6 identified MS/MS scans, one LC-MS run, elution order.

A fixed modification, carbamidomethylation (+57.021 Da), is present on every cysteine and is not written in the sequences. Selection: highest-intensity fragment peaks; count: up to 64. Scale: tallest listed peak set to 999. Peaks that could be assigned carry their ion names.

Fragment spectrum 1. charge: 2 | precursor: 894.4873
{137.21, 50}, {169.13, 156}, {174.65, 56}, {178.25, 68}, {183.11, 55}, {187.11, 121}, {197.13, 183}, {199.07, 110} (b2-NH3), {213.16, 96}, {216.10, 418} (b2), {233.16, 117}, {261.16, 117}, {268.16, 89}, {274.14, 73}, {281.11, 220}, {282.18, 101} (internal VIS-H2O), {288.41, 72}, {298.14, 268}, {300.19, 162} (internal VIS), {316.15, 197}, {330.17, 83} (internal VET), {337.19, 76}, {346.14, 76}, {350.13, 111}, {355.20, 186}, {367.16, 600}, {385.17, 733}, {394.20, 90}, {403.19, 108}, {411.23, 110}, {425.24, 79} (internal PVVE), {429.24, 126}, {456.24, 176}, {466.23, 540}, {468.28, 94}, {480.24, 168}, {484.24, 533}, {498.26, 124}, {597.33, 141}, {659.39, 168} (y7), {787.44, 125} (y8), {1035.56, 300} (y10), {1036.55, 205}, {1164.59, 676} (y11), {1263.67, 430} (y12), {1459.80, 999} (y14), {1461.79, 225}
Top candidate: TNLPVVETFQGAGVISR (prob. 90%)
Precursor error: +1.3 ppm | Bonds covered: 7 of 16

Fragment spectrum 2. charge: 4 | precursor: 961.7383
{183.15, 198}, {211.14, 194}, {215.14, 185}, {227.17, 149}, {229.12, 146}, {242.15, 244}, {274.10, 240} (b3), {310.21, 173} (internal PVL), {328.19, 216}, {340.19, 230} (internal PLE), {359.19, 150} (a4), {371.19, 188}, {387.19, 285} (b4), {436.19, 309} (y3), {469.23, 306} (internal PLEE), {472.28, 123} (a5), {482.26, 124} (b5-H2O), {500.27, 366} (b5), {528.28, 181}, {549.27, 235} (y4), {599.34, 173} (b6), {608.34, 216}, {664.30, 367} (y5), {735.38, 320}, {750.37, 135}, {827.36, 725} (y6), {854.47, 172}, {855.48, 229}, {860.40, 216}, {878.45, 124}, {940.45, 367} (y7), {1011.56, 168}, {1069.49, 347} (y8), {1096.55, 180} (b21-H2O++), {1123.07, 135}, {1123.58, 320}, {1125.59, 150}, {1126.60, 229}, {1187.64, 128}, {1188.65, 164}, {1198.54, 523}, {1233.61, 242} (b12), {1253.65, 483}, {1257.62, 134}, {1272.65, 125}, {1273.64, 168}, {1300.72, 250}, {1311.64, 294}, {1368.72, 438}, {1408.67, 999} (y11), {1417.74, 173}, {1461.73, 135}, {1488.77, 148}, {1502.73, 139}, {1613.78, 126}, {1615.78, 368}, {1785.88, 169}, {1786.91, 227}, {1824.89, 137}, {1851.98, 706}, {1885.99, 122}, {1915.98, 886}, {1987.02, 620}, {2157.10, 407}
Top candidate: TGDLIVYTSADPVLQIAAHEDIIPLEELYDICEK (prob. 90%)
Precursor error: +1.7 ppm | Bonds covered: 12 of 33 | From protein: Phosphopentomutase (deoB, P63925) | Taxon: Staphylococcus aureus

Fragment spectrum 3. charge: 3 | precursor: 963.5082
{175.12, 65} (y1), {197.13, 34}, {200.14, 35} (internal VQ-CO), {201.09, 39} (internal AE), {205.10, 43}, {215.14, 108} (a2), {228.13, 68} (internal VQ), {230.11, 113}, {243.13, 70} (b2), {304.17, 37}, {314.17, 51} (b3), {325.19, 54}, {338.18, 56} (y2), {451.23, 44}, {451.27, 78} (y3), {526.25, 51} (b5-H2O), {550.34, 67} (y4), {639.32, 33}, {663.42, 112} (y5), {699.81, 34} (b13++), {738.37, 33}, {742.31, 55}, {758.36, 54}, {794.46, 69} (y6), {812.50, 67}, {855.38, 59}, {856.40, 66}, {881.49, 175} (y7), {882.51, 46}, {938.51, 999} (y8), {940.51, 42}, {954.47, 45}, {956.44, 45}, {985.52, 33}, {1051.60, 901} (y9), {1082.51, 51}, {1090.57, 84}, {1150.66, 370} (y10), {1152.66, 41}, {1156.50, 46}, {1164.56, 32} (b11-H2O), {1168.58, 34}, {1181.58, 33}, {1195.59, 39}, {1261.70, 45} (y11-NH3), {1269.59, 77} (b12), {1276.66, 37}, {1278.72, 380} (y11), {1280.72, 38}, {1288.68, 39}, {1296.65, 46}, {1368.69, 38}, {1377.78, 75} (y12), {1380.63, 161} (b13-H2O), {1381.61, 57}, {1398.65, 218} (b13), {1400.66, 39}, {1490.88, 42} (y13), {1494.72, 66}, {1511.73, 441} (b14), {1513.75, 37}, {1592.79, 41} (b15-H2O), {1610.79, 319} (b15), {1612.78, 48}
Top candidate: ELAETLSEATHSELVQVIGSMIVIYR (prob. 99%)
Precursor error: +0.9 ppm | Bonds covered: 16 of 25 | From protein: RNA binding protein (yhbY, A0A0Y9RUY6) | Taxon: Staphylococcus aureus

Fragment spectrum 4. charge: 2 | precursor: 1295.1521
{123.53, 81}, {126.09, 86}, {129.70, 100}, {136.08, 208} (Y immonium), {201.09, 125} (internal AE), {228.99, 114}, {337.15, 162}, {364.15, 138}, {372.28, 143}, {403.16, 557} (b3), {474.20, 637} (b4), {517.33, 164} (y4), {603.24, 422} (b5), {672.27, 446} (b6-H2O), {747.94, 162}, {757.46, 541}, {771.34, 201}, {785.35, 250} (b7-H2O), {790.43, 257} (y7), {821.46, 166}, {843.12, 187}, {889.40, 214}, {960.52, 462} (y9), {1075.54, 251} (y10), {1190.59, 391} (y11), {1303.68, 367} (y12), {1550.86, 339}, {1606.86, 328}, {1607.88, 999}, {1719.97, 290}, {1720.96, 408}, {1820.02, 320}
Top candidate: (pyro)-QQYAESLLEQLIDDGLSGEELKK (prob. 90%)
Precursor error: +1.5 ppm | Bonds covered: 9 of 22

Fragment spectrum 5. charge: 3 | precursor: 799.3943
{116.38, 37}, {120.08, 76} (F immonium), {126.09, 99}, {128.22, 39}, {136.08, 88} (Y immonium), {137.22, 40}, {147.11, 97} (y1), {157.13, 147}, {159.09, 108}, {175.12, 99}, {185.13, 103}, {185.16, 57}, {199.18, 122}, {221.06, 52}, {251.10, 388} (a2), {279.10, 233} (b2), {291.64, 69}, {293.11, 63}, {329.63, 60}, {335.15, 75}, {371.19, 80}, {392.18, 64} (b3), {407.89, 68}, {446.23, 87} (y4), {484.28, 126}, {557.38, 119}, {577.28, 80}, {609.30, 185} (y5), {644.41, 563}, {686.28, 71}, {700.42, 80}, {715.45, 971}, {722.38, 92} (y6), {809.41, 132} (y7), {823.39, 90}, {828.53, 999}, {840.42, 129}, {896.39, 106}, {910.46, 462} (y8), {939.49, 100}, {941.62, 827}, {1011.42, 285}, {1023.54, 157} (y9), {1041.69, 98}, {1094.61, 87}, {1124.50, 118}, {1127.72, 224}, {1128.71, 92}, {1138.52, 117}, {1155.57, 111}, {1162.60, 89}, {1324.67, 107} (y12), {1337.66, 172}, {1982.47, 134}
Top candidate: DYIYEFAGITEAITSLYNQGK (prob. 99%)
Precursor error: +1.1 ppm | Bonds covered: 10 of 20

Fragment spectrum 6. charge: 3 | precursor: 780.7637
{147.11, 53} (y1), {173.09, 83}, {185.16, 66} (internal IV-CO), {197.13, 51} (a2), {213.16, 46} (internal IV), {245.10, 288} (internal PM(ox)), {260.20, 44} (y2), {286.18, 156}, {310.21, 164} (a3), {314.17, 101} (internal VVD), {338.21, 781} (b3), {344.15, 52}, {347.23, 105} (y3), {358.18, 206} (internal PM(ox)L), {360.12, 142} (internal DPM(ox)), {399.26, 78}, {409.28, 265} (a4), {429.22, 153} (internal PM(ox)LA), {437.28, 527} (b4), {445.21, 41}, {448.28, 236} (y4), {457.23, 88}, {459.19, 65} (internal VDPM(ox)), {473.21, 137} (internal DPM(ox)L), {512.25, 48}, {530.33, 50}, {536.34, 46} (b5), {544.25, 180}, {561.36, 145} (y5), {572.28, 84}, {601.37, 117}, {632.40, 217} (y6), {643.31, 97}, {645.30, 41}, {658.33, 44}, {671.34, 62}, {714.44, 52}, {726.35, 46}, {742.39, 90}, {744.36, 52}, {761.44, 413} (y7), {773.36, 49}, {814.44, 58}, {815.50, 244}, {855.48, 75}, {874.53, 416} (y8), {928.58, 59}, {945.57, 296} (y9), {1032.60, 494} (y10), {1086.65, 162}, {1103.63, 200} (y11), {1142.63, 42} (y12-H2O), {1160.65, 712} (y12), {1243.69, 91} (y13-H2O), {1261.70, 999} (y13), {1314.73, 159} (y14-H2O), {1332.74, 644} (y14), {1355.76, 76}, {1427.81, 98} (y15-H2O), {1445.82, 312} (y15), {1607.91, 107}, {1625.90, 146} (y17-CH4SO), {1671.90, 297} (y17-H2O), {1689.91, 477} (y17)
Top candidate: (pyro)-QIIVVDPM(ox)LATGASAIEAITSLK (prob. 99%)
Precursor error: +1.5 ppm | Bonds covered: 19 of 22 | From protein: Uracil phosphoribosyltransferase (upp, P67395) | Taxon: Staphylococcus aureus
Looks chimeric with: TAIIIDDIIDTAGTITLAAQALK/3 at m/z 781.11, with b2 173.09, b3 286.18, b4 399.26, y5 530.33, y6 601.37, b7 742.39, y8 815.50, y9 928.58, y11 1086.65

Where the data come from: Species sampled: Staphylococcus aureus. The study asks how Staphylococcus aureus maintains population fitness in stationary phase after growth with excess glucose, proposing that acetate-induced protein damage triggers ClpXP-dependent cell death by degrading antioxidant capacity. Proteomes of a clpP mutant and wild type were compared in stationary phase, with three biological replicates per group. Protein digestion was performed with trypsin. Data were collected on Orbitrap Fusion Lumos.